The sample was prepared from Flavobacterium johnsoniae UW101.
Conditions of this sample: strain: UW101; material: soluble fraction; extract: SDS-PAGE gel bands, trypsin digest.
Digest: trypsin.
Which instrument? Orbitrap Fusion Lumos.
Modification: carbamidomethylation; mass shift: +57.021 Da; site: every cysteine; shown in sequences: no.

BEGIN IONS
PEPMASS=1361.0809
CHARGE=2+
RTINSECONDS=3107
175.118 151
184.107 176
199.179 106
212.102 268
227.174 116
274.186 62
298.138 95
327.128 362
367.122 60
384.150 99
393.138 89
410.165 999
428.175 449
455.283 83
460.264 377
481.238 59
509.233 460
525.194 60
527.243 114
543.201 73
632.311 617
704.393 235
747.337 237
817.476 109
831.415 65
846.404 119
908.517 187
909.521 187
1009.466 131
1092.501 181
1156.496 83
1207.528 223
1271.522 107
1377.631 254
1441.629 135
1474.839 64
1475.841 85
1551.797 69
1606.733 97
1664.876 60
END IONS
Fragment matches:
ion	m/z
y1 +R	175.118
y2 +V	274.186
y3 +W	460.264
y5 +GD	632.311
y6 +D	747.337
y7 +V	846.404
y8 +Y	1009.466
y9 +M(ox)	1156.496
y10 +D	1271.522
y12 +GI	1441.629
b2 +(+26)-NA	212.102
b3 +D	327.128
b4 +T	428.175
b5 +V	527.243
y9-CH4SO	1092.501
y10-CH4SO	1207.528
y12-CH4SO	1377.631
y14-CH4SO	1606.733
b4-H2O	410.165
b5-H2O	509.233
a2	184.107
int(FDFD)	525.194
Candidate: (+26)-NADTVFDFDTQGIDM(ox)YVDGDWVR
Assignment confidence: very likely, 90%
Theoretical neutral mass: 2720.1701 Da
Share of listed intensity explained: 75%
Backbone bonds with an ion: 14 of 22
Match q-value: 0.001
From protein: Cytosol non-specific dipeptidase (Fjoh_2400, A5FH86)
Protein's organism: Flavobacterium johnsoniae
Order taken from the database: N1-A2, F6-Q11, G12-I13, G19-D20